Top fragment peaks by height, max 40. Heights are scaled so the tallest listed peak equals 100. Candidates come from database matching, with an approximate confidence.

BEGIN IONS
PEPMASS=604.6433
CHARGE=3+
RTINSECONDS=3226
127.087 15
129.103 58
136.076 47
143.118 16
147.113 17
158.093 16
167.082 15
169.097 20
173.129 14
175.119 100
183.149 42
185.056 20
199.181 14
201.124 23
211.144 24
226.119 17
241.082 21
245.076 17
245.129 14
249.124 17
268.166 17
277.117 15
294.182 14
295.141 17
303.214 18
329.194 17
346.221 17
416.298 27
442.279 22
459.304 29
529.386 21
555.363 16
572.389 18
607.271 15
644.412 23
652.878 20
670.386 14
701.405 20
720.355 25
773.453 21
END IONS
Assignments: -
Proposed sequence: none found
Precursor neutral mass: 1810.908 Da

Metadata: For digestion, trypsin was used. Precursor fragmentation: HCD.